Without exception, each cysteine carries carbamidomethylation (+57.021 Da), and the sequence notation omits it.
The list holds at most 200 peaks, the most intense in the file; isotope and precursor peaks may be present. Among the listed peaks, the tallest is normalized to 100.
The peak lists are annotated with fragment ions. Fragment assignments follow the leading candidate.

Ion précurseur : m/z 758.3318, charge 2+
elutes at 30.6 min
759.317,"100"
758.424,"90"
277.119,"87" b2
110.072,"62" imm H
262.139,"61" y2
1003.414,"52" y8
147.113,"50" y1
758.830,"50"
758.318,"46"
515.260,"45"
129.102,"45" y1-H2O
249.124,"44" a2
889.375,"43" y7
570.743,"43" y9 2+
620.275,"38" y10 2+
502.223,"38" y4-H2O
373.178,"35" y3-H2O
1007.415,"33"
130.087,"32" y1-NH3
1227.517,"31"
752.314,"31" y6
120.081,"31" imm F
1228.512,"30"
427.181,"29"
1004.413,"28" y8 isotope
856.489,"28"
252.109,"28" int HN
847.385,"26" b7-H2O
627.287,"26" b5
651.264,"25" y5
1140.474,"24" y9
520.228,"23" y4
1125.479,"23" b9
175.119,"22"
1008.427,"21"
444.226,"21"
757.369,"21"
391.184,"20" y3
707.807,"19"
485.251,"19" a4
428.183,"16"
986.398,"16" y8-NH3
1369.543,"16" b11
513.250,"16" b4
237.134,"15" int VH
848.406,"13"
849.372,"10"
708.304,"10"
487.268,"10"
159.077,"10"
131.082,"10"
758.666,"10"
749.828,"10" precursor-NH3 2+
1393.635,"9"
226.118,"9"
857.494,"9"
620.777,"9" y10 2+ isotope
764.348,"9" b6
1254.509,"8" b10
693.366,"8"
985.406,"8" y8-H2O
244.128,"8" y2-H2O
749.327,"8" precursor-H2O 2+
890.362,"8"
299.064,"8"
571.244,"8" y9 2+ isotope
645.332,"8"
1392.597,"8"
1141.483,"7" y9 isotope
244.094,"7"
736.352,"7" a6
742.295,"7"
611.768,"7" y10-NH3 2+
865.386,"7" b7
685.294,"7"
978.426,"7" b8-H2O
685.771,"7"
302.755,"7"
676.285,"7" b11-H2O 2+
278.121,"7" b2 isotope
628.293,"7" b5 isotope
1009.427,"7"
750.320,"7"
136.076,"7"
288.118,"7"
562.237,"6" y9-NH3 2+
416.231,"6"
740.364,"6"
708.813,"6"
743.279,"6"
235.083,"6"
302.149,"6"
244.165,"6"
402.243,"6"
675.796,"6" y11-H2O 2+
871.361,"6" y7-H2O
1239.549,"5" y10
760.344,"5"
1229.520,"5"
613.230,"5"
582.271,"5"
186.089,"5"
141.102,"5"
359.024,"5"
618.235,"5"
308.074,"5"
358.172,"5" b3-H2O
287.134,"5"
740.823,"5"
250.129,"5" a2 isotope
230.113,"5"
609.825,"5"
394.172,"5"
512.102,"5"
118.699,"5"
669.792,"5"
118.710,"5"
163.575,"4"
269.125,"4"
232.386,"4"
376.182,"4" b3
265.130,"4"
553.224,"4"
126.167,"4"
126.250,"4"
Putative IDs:
#1 FEVHNHTMEEDK (prob. 99%)
Formula: C64H94N18O23S | Share of listed intensity explained: 54% | Bond coverage: 10 of 11 | Measured neutral mass: 1514.649 Da | Residues whose order the peaks leave open: F1-E2

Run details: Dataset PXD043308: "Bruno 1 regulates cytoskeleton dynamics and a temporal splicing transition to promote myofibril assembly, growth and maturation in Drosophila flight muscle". Organism: Drosophila melanogaster. Recorded for this sample: material: flight muscle. Proteins were proteolysed with trypsin. Data were collected with HCD fragmentation on Q Exactive HF.